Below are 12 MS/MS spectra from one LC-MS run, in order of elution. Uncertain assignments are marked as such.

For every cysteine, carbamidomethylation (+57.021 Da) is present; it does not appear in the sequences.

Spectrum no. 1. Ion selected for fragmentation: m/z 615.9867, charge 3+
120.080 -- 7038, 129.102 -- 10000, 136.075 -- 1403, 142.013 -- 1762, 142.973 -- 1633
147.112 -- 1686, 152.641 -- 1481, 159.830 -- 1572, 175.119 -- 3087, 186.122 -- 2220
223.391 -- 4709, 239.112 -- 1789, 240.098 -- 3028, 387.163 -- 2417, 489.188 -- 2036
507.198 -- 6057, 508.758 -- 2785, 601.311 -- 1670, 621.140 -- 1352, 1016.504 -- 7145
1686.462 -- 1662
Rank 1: KGTHQLYSTSHDRSVK with an M+2 precursor (confidence 0.60)
Interpreted peaks: 129.10 y1-H2O+ | 136.08 immonium Y | 147.11 y1+ | 186.12 b2+ | 508.76 b9++ | 1016.50 b9+

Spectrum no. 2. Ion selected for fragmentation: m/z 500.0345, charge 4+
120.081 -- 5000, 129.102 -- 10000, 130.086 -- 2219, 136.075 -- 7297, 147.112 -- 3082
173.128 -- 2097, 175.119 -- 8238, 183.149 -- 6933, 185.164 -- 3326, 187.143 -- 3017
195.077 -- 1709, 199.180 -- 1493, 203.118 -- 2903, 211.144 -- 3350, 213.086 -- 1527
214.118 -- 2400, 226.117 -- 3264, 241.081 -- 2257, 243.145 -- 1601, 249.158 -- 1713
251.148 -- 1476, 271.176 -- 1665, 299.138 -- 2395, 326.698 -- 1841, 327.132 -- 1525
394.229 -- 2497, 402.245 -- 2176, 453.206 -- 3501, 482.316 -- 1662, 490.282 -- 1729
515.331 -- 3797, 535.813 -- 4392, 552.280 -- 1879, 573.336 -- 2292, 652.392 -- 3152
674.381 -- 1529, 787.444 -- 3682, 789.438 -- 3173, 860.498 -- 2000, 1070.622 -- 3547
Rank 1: QEGGVVINKPIAHHLLNR with an M+2 precursor (confidence 0.90)
Interpreted peaks: 175.12 y1+ | 214.12 GGV internal | 241.08 b2-NH3+ | 326.70 y5++ | 402.25 y3+ | 453.21 b5-H2O+ | 515.33 y4+ | 535.81 y9++ | 552.28 b6-H2O+ | 652.39 y5+ | 789.44 y6+ | 1070.62 y9+

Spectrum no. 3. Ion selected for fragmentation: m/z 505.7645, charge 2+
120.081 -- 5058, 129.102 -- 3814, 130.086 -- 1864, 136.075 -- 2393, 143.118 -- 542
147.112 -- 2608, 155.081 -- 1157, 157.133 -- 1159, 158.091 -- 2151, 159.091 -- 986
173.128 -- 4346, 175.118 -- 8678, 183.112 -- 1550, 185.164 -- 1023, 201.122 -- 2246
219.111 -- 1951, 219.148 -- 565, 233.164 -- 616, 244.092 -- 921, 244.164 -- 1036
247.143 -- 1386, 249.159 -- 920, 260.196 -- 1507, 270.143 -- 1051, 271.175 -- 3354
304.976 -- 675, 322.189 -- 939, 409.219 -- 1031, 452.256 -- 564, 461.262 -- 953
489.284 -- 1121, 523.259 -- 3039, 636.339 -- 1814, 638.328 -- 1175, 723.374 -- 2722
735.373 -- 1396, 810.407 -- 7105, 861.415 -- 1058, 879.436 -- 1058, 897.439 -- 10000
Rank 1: ISSSLNSFR (confidence 0.99)
Interpreted peaks: 120.08 immonium F | 158.09 y1-NH3+ | 173.13 a2+ | 175.12 y1+ | 183.11 b2-H2O+ | 201.12 b2+ | 270.14 b3-H2O+ | 322.19 y2+ | 409.22 y3+ | 523.26 y4+ | 636.34 y5+ | 723.37 y6+ | 810.41 y7+ | 879.44 y8-H2O+ | 897.44 y8+

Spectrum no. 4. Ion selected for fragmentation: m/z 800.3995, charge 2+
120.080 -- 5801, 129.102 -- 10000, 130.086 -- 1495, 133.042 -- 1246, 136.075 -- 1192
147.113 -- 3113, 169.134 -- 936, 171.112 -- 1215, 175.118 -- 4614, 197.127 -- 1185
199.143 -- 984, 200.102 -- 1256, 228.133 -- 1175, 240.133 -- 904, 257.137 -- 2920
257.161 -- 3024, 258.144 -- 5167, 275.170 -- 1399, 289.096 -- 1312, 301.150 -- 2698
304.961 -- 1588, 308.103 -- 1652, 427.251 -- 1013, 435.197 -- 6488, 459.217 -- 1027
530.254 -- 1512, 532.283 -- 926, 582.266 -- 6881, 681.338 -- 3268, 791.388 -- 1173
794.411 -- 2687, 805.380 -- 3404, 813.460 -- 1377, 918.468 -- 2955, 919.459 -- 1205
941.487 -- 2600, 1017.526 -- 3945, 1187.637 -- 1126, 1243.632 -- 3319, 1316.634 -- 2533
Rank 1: KGDSAAQFLVFCQK with an M+1 precursor (confidence 0.99)
Interpreted peaks: 120.08 immonium F | 129.10 y1-H2O+ | 130.09 y1-NH3+ | 133.04 immonium C(cam) | 147.11 y1+ | 200.10 AQ internal | 257.16 y2-H2O+ | 258.14 y2-NH3+ | 275.17 y2+ | 289.10 CQ internal | 301.15 b3+ | 308.10 FC internal | 435.20 y3+ | 459.22 b5+ | 530.25 b6+ | 582.27 y4+ | 681.34 y5+ | 791.39 parent-NH3++ | 794.41 y6+ | 805.38 b8+ | 918.47 b9+ | 941.49 y7+ | 1017.53 b10+

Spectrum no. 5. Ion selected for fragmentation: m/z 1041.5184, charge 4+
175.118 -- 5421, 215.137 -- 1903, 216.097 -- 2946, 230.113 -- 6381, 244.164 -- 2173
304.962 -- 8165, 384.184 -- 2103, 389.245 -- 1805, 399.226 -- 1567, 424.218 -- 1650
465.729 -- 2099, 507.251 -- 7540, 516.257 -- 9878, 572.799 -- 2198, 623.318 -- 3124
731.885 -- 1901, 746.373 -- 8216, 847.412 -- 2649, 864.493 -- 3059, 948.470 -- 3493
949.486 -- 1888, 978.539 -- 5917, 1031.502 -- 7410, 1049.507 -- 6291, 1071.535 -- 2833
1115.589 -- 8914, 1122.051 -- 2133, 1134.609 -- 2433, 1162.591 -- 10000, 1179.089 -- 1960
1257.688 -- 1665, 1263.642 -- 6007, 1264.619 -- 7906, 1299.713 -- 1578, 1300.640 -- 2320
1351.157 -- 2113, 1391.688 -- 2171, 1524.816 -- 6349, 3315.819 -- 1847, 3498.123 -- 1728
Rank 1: RTNTSSVTTTITQATATANTAN[Deamidated]TENSPQALHNSQFLLTR (confidence 0.55) or RTNTSSVTTTITQATATANTANTEN[Deamidated]SPQALHNSQFLLTR (confidence 0.35)
Localization is not certain.
Interpreted peaks (top candidate): 175.12 y1+ | 215.14 TI internal | 216.10 TN internal | 230.11 TQ internal | 384.18 SPQA internal | 389.25 y3+ | 424.22 b8++ | 465.73 b9-H2O++ | 516.26 b10-H2O++ | 572.80 b11-H2O++ | 623.32 b12-H2O++ | 731.89 b14++ | 746.37 b7+ | 847.41 b8+ | 864.49 y7+ | 948.47 b9+ | 978.54 y8+ | 1031.50 b10-H2O+ | 1049.51 b10+ | 1071.54 y19++ | 1115.59 y9+ | 1122.05 y20++ | 1134.61 a11+ | 1162.59 b11+ | 1179.09 y21++ | 1263.64 b12+ | 1264.62 y36+++ | 1299.71 y11+ | 1300.64 y24++ | 1351.16 y25++ | 1391.69 b13+ | 1524.82 y13+

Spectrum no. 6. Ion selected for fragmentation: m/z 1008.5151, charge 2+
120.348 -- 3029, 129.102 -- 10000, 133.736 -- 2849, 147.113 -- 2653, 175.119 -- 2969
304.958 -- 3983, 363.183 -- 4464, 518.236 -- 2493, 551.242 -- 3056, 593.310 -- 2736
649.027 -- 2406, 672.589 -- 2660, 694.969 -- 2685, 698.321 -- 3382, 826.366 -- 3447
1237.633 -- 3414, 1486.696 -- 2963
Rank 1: KVTQSAYAQIVQFGMSEK with an M+1 precursor (confidence 0.90)
Interpreted peaks: 129.10 y1-H2O+ | 147.11 y1+ | 363.18 y3+ | 551.24 y5+ | 698.32 y6+ | 826.37 y7+ | 1237.63 y11+

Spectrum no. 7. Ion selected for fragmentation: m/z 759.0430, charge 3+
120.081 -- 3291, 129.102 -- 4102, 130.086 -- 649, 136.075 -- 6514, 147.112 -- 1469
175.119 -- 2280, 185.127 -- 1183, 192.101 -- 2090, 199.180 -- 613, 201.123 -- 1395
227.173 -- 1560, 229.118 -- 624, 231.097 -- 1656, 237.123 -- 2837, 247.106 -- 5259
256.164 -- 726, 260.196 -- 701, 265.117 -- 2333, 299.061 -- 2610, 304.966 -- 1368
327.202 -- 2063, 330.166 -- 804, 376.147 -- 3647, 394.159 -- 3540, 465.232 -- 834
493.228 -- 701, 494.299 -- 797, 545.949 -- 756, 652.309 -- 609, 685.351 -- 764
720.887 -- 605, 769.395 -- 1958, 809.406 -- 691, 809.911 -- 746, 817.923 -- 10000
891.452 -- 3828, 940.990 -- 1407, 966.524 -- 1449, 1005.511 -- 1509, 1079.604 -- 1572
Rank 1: YTEVFPPAPVRPAYSFYNR with an M+1 precursor (confidence 0.90)
Interpreted peaks: 120.08 immonium F | 136.08 immonium Y | 175.12 y1+ | 201.12 EV-CO internal | 229.12 EV internal | 231.10 TE internal | 237.12 a2+ | 247.11 b2-H2O+ | 265.12 b2+ | 330.17 TEV internal | 376.15 b3-H2O+ | 394.16 b3+ | 465.23 a4+ | 493.23 b4+ | 685.35 y11++ | 769.40 y13++ | 809.41 y14-NH3++ | 809.91 y14-NH3++ M+1 | 817.92 y14++ | 891.45 y15++ | 940.99 y16++ | 1005.51 y17++

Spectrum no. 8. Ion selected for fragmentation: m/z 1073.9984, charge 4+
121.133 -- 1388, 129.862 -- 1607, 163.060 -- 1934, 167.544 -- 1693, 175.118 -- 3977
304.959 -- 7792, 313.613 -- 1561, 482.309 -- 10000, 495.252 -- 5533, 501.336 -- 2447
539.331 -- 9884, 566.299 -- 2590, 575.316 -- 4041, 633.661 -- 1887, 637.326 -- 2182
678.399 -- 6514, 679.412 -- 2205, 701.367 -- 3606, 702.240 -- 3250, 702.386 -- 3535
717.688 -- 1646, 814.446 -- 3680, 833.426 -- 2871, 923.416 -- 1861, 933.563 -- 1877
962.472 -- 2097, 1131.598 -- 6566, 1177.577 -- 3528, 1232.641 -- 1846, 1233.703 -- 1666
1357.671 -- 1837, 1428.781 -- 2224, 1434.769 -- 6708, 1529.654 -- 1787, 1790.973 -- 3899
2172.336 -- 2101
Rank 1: LPPQQHIYAYSQQMHTPPVQSSSACMFSQEMYGPPLR with an M+1 precursor (confidence 0.90)
Interpreted peaks: 175.12 y1+ | 482.31 y4+ | 539.33 y5+ | 701.37 b6+ | 702.39 y6+ | 814.45 b7+ | 833.43 y7+ | 962.47 y8+ | 1177.58 y10+

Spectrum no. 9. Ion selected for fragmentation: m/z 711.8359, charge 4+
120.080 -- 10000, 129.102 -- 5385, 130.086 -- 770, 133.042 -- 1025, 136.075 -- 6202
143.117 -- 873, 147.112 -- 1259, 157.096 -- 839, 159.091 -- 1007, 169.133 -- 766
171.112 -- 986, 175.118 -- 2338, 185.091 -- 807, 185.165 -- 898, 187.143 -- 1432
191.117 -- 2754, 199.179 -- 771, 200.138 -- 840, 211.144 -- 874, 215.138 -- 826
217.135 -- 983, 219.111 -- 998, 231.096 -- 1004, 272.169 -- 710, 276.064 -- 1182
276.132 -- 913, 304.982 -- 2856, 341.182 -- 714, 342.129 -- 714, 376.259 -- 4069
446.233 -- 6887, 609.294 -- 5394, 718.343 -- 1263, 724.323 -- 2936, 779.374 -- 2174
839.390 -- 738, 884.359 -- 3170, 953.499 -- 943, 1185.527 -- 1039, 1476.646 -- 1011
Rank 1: AFTELFQVACAKPPPMGLCDYPSSR with an M+2 precursor (confidence 0.90)
Interpreted peaks: 120.08 immonium F | 133.04 immonium C(cam) | 136.08 immonium Y | 143.12 VA-CO internal | 157.10 PS-CO internal | 171.11 VA internal | 175.12 y1+ | 185.09 PS internal | 191.12 a2+ | 200.14 AK internal | 219.11 b2+ | 231.10 TE internal | 276.06 CD internal | 276.13 FQ internal | 446.23 y4+ | 609.29 y5+ | 724.32 y6+ | 884.36 y7+ | 1476.65 y13+

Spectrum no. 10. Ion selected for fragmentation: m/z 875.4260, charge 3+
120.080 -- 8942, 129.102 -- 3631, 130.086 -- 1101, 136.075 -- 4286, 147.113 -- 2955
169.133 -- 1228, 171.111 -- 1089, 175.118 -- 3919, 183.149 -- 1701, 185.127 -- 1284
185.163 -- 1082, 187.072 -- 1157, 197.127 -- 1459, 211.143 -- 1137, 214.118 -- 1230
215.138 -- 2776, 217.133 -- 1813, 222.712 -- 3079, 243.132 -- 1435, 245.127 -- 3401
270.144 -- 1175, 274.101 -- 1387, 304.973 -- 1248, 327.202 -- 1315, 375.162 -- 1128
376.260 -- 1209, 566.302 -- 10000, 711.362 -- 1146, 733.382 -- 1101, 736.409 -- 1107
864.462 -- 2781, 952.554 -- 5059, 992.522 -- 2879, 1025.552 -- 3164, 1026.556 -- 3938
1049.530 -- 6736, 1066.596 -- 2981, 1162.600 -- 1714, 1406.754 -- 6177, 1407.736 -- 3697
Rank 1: ADSFSSLASSYTPFLGGAGAGLPGGAHK with an M+1 precursor (confidence 0.90)
Interpreted peaks: 120.08 immonium F | 129.10 y1-H2O+ | 130.09 y1-NH3+ | 136.08 immonium Y | 147.11 y1+ | 171.11 LG internal | 183.15 LP-CO internal | 185.13 LA internal | 187.07 b2+ | 211.14 LP internal | 217.13 PF-CO internal | 245.13 PF internal | 274.10 b3+ | 566.30 y6+ | 736.41 y8+ | 864.46 y10+ | 992.52 y12+ | 1049.53 y13+ | 1406.75 y16+

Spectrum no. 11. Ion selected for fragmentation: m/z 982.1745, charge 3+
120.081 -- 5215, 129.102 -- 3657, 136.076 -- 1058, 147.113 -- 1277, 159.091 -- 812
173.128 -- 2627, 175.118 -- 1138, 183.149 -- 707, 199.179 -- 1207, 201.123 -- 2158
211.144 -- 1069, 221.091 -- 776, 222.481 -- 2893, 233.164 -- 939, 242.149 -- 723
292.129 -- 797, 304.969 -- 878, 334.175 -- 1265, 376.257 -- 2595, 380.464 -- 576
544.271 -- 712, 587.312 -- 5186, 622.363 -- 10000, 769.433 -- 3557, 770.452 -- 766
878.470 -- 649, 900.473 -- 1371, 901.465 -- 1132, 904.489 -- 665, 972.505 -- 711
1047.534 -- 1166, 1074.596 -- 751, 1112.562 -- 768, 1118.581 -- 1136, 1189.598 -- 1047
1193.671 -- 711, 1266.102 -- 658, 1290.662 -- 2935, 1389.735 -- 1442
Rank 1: YQVIALHSVLSTQDQAAAFMFPPPGVR with an M+1 precursor (confidence 0.90)
Interpreted peaks: 120.08 immonium F | 136.08 immonium Y | 173.13 LS-CO internal | 175.12 y1+ | 201.12 LS internal | 292.13 b2+ | 622.36 y6+ | 769.43 y7+ | 900.47 y8+ | 1047.53 y9+ | 1118.58 y10+ | 1189.60 y11+ | 1193.67 b11-H2O+

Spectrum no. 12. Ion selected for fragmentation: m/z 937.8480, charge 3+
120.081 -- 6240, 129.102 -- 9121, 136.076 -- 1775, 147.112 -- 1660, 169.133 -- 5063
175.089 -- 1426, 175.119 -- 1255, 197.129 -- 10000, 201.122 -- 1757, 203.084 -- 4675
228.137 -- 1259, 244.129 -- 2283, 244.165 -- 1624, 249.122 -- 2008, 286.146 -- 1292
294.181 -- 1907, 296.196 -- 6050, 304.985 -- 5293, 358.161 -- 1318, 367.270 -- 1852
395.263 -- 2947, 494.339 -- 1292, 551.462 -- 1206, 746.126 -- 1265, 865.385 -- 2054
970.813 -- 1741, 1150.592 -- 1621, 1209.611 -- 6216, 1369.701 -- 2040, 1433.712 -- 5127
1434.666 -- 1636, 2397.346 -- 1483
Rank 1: VPVVVLEDILATKPSIASLPMM[Oxidation]SLDR with an M+1 precursor (confidence 0.45) or VPVVVLEDILATKPSIASLPM[Oxidation]MSLDR with an M+1 precursor (confidence 0.40)
Localization is not certain.
Interpreted peaks (top candidate): 169.13 a2+ | 175.12 y1+ | 197.13 b2+ | 296.20 b3+ | 358.16 LED internal | 367.27 a4+ | 395.26 b4+ | 494.34 b5+ | 865.39 y7+ | 1150.59 y21-NH3++ | 1433.71 y13+

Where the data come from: The biological source of the sample is Mus musculus. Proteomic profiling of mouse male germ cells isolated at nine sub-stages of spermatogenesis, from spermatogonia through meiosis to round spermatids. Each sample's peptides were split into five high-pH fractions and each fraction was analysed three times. Sample details: material: male germ cells; fraction: fraction 5. For digestion, trypsin was used. Instrument and fragmentation method: Q Exactive HF, HCD.